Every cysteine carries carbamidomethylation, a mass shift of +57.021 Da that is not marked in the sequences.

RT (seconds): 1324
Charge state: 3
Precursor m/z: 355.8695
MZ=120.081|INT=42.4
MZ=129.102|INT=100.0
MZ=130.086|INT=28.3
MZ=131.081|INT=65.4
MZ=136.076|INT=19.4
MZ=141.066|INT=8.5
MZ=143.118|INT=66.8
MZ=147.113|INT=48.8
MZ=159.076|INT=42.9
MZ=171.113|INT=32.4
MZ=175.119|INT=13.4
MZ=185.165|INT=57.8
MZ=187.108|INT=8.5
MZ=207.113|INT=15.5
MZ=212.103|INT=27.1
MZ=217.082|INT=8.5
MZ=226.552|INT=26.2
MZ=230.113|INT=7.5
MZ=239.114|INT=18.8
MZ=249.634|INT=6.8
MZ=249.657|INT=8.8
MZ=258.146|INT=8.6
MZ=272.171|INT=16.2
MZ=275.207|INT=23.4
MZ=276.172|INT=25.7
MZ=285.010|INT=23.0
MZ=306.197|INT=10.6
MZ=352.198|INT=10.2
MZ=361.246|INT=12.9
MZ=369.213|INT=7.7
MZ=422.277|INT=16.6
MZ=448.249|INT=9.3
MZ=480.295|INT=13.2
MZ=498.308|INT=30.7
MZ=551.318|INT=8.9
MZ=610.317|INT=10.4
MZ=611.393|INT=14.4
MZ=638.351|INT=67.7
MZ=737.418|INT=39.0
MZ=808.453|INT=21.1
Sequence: VASAVSEFKK (confidence 99%)
Matched intensity: 70%
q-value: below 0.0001
Protein: Large ribosomal subunit protein uL1 (rplA, H9UCM6)
Taxon: Fervidobacterium pennivorans
Neutral mass: 1064.587 Da
Order taken from the database: V1-A2
Peak labels: 129.102 y1-18, 638.351 y5, 143.118 a2, 131.081 internal AS-28, 147.113 y1, 159.076 internal AS, 120.081 imm(F), 737.418 y6, 171.113 b2, 130.086 y1-17, 212.103 internal ASA-18, 276.172 internal FK, 275.207 y2, 808.453 y7, 422.277 y3, 448.249 y8(2+), 551.318 y4, 258.146 b3, 141.066 internal AS-18, 217.082 internal SE, 187.108 internal VS, 369.213 y6(2+), 230.113 internal ASA

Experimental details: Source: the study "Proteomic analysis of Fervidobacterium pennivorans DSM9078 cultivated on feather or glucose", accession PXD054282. The sample was taken from Fervidobacterium pennivorans DSM 9078. Conditions of this sample: strain: DSM 9078; genome: CP003260. The digesting enzyme was trypsin. Spectra were acquired on Orbitrap Exploris 480.